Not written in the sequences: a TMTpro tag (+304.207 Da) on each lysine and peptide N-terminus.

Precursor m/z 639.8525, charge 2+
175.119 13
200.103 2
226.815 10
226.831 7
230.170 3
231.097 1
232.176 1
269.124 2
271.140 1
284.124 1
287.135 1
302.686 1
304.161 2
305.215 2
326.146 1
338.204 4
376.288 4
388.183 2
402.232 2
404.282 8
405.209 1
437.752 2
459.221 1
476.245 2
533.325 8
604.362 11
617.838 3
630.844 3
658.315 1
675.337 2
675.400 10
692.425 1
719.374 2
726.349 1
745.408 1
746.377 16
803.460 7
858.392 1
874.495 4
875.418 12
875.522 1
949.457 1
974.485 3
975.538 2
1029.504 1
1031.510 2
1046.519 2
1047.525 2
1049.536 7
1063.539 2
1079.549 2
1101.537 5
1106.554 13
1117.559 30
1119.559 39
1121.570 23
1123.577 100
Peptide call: VEAAQATER (very strong)
Modifications: only the fixed ones | Molecular formula: C47[13C]7H92N14[15N]2O19 | Calculated mass: 1277.6900 Da | Matched intensity: 29% | Measured neutral mass: 1277.690 Da
Identified fragments:
mz,ion
175.119,y1
271.140,int(AAQ)
287.135,y2-NH3
304.161,y2
305.215,tag ion
376.288,a1
388.183,y3-NH3
404.282,b1
405.209,y3
459.221,y4-NH3
476.245,y4
533.325,b2
604.362,b3
630.844,precursor-H2O++
658.315,y6-NH3
675.337,y6
675.400,b4
746.377,y7
803.460,b5
858.392,y8-NH3
874.495,b6
875.418,y8
975.538,b7

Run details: The sample was digested using trypsin. The instrument in this experiment was Orbitrap Fusion Lumos.